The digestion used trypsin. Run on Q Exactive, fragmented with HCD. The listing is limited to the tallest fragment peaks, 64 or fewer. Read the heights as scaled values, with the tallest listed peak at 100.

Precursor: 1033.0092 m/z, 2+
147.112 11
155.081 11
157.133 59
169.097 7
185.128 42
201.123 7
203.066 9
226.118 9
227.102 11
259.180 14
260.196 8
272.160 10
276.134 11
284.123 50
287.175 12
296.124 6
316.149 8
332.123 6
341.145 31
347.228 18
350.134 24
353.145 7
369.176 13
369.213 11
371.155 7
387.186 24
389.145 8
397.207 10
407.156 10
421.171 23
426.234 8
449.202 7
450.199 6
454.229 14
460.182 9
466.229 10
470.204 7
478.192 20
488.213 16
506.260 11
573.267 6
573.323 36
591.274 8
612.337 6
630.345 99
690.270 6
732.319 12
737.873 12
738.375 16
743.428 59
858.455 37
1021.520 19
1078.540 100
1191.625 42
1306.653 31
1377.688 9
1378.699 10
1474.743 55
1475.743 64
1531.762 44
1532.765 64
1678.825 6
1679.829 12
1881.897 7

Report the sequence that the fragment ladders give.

From precursor m/z 1033.0092 and charge 2+, the neutral mass comes to 2064.004 Da.

y series read C-terminus first; origin at water plus a proton (19.018):
y1 147.112: +128.094 = K
y2 260.196: +113.084 = L/I
y3 347.228: +87.032 = S
y5 573.323: +226.095 = possibly E + P (order not shown)
y6 630.345: +57.022 = G
y7 743.428: +113.083 = L/I
y8 858.455: +115.027 = D
y9 1021.520: +163.065 = Y
y10 1078.540: +57.020 = G
y11 1191.625: +113.085 = L/I
y12 1306.653: +115.028 = D
y13 1377.688: +71.035 = A
y14 1474.743: +97.055 = P
y15 1531.762: +57.019 = G
y16 1678.825: +147.063 = F
Delta (MH+ - last y): 386.19 = an unassigned stretch

We read the b series from the N-terminus, starting from a proton (1.007):
b2 185.128: +184.121 = possibly A + L/I (order not shown)
b3 272.160: +87.032 = S
b4 387.186: +115.026 = D
b6 591.274: +204.088 = possibly F + G (order not shown)

Reading, N- to C-terminus: {184.121}SDFGPADLGYDLG{226.095}SLK (unresolved stretches are given as masses). I and L are not distinguished.

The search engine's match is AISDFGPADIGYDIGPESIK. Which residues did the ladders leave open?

184.121: AI, 184.121 by calculation
226.095: PE, 226.095 by calculation
The whole peptide comes to 2064.005 Da, against 2064.004 measured.

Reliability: high, 99%
Assigned peaks: {"1078.54": "y10", "630.35": "y6", "1532.77": "y15 iso1", "1475.74": "y14 iso1", "157.13": "a2", "743.43": "y7", "1474.74": "y14", "284.12": "PAD internal", "1531.76": "y15", "185.13": "b2", "1191.63": "y11", "858.46": "y8", "573.32": "y5", "1306.65": "y12", "341.15": "GPAD internal", "350.13": "SDF internal", "387.19": "b4", "1021.52": "y9", "347.23": "y3", "738.38": "y14^2 iso1", "454.23": "PADIG internal", "369.18": "b4-H2O", "737.87": "y14^2", "227.10": "PE internal", "147.11": "y1", "155.08": "GP internal", "272.16": "b3", "1378.70": "y13 iso1", "397.21": "PADI internal", "407.16": "SDFG internal", "1377.69": "y13", "226.12": "GPA internal", "203.07": "SD internal", "260.20": "y2", "591.27": "b6", "316.15": "ISD internal", "449.20": "DIGY internal", "169.10": "PA internal", "201.12": "IS internal", "371.16": "GPES internal", "332.12": "SDF-H2O internal", "573.27": "b6-H2O", "1678.83": "y16", "612.34": "y6-H2O"}